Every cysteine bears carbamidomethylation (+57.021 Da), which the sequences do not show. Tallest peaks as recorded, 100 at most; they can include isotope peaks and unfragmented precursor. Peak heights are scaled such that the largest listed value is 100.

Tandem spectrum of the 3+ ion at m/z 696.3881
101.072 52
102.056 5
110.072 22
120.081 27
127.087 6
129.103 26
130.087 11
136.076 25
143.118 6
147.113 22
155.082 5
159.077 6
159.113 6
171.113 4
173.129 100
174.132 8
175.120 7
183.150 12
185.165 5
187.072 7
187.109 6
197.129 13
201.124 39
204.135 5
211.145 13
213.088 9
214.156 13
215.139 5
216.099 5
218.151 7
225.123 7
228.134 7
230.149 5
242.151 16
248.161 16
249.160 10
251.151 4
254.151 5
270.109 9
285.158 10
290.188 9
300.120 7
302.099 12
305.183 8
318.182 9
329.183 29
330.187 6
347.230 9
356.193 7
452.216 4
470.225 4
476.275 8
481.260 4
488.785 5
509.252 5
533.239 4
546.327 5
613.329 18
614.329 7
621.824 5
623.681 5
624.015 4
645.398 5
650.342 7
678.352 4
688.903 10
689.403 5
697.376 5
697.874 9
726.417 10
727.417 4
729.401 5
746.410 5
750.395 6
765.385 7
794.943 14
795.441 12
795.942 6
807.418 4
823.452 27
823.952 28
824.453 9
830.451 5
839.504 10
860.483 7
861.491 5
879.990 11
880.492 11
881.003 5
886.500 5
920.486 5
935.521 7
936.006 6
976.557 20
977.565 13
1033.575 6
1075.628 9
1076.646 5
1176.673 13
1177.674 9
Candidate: SLQLGPDSLTVHLIHEVTK - 0.99
PTMs: none
Error: +0.1 ppm
Explained intensity: 67%
Bond coverage: 16 of 18
Source protein: Neutral alpha-glucosidase AB (GANAB, Q14697)
Location: 66-84
Organism: Homo sapiens
Residues the ladder does not order: S1-L2, S8-L9
Peak annotations: 173.13 [a2], 101.07 [immonium Q], 201.12 [b2], 329.18 [b3], 823.95 [y15++ isotope], 823.45 [y15++], 129.10 [y1-H2O], 110.07 [immonium H], 147.11 [y1], 976.56 [y8], 613.33 [y5], 248.16 [y2], 242.15 [internal LQ], 794.94 [y14++], 214.16 [internal LQ-CO], 197.13 [internal LT-H2O], 1176.67 [y10], 977.57 [y8 isotope], 795.44 [y14++ isotope], 130.09 [y1-NH3], 880.49 [y16++ isotope], 879.99 [y16++], 688.90 [y12++], 726.42 [y6], 839.50 [y7], 270.11 [internal GPD], 1177.67 [y10 isotope], 824.45 [y15++ 2nd isotope], 1075.63 [y9], 347.23 [y3], 213.09 [internal PD], 174.13 [a2 isotope], 476.28 [y4], 935.52 [y17-NH3++], 300.12 [internal PDS], 614.33 [y5 isotope], 127.09 [internal GP-CO], 795.94 [y14++ 2nd isotope], 143.12 [internal LG-CO], 330.19 [b3 isotope], 488.79 [y8++], 689.40 [y12++ isotope], 215.14 [internal LT], 230.15 [y2-H2O], 102.06 [immonium E], 746.41 [y13++], 155.08 [internal GP], 729.40 [b14-NH3++], 171.11 [internal LG], 251.15 [internal HL], 727.42 [y6 isotope]

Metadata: The origin of the sample is Homo sapiens. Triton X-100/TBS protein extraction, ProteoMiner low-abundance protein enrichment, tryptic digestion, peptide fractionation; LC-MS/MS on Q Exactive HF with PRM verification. Experimental condition: material: liver tissue; method: LC-MS/MS, Q Exactive HF. Fragment ions were generated by HCD.